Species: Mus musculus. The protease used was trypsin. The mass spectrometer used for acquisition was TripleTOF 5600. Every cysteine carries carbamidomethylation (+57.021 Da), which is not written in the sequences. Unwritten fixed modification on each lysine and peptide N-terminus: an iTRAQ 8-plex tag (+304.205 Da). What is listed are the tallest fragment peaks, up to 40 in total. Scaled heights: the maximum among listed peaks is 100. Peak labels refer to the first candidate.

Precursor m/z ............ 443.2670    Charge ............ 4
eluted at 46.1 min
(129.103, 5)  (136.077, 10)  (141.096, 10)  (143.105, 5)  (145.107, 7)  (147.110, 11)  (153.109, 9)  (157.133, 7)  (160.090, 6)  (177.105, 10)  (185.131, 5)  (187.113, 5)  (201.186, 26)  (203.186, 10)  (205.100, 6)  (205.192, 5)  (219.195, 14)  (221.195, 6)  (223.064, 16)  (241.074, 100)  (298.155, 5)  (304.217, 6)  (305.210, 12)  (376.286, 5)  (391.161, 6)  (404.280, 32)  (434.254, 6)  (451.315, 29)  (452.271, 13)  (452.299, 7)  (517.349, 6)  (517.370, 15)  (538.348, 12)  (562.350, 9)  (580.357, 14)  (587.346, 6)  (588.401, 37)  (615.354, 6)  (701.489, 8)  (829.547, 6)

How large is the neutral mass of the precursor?
The calculation (m/z − 1.00728) × 4 returns 1769.039 Da.

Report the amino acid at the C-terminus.
Lysine (K)

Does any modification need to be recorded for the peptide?
No, nothing to report.

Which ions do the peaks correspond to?
tag ion (305.210), a_1 (376.286), internal-AGFD (391.161), b_1 (404.280), y_1 (451.315), b_2 (517.370), y_2-H2O (562.350), y_2 (580.357), b_3 (588.401), b_4 (701.489), b_6 (829.547)

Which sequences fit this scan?
VLALAGFDVEK (99%)

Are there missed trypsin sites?
Missed cleavages: none.